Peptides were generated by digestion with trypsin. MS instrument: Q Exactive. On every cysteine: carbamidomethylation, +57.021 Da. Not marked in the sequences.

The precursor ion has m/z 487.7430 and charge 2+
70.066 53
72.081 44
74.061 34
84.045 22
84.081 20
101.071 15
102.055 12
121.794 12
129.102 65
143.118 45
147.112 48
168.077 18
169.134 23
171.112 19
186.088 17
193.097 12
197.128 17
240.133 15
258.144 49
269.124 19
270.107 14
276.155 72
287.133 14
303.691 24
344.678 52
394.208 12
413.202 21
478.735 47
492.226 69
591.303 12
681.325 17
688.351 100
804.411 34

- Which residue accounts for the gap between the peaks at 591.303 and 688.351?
  Delta = 97.048; match: proline (P) (residue mass 97.053).

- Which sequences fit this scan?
  QGTPVTDEK (99%)

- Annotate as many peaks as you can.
  y_6 (688.351); y_2 (276.155); y_4 (492.226); y_1-H2O (129.102); immonium P (70.066); y_6^2 (344.678); y_2-H2O (258.144); y_1 (147.112); p-H2O^2 (478.735); immonium V (72.081); immonium T (74.061); int. PV-CO (169.134); immonium E-H2O (84.045); int. PVTD (413.202); immonium K-NH3 (84.081); b_3-H2O (269.124); b_2-H2O (168.077); int. PV (197.128); b_7-H2O (681.325); b_2 (186.088); a_1 (101.071); b_3 (287.133); b_3-NH3 (270.107); y_5 (591.303); immonium E (102.055)

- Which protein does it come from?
  ABC transporter substrate-binding protein (RAM_46495, A0A9R0P7P3), residues 119 to 127.

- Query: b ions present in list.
  b2 and b3.

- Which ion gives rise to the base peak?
  m/z 688.351 is labelled y_6, which refers to the last 6 residues (PVTDEK), charge 1+.

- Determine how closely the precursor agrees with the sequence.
  m/z (calc) = 487.7431; error = -0.2 ppm.